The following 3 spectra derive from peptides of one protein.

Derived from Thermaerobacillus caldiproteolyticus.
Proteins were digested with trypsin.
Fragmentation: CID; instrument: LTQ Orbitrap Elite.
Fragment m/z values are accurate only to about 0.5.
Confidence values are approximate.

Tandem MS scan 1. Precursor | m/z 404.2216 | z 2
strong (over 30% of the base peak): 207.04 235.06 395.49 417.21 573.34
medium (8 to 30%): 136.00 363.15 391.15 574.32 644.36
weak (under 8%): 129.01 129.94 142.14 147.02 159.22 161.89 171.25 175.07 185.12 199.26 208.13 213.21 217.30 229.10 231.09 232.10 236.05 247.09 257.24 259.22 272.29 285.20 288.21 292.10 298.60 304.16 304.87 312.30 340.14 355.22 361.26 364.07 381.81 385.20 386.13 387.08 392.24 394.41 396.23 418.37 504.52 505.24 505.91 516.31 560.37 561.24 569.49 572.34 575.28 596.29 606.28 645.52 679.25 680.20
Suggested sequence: YAGVIER, probability 0.99
Fragment annotation: 175.07 = y1, 304.16 = y2, 417.21 = y3, 516.31 = y4, 573.34 = y5, 644.36 = y6, 235.06 = b2, 292.10 = b3, 391.15 = b4, 207.04 = a2, 363.15 = a4, 395.49 = p-H2O(2+), 392.24 = b4+i, 418.37 = y3+i, 574.32 = y5+i, 645.52 = y6+i

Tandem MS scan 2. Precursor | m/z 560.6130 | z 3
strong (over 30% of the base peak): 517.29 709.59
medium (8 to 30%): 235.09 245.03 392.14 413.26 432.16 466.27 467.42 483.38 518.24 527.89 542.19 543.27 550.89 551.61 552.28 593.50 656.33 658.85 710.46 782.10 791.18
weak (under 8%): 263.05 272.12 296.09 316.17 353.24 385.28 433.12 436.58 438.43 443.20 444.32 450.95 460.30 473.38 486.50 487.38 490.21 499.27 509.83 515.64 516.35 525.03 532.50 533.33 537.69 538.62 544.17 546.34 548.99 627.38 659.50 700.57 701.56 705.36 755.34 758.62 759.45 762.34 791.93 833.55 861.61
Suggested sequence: VYTMHEVDRLGMTK, probability 0.99
Fragment annotation: 705.36 = y6, 460.30 = y8(2+), 593.50 = y10(2+), 658.85 = y11(2+), 709.59 = y12(2+), 791.18 = y13(2+), 527.89 = y13(3+), 263.05 = b2, 782.10 = y13-H2O(2+), 245.03 = b2-H2O, 235.09 = a2

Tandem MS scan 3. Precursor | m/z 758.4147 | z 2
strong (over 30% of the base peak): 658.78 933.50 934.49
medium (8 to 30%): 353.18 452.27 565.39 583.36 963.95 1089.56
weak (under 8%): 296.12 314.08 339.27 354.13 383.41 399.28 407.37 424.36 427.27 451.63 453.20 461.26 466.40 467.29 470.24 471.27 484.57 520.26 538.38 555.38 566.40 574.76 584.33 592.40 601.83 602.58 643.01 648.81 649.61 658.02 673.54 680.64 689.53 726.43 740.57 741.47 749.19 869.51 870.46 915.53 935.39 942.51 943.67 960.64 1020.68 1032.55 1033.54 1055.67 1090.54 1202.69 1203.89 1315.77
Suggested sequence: ISIIGVPM(+15.99)DLGQTR, probability 0.99
Fragment annotation: 461.26 = y4, 933.50 = y8, 1032.55 = y9, 1089.56 = y10, 1202.69 = y11, 601.83 = y11(2+), 658.78 = y12(2+), 583.36 = b6, 942.51 = b9, 1055.67 = b10, 296.12 = b3-H2O, 565.39 = b6-H2O, 584.33 = b6+i, 934.49 = y8+i, 943.67 = b9+i, 1033.54 = y9+i, 1090.54 = y10+i

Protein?
Arginase (HNR31_003065, A0A7V9Z963).

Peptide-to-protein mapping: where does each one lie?
ISIIGVPMDLGQTR (4-17), YAGVIER (29-35), VYTMHEVDRLGMTK (193-206).

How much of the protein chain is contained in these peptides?
Together they cover 35 out of 300 residues (12%).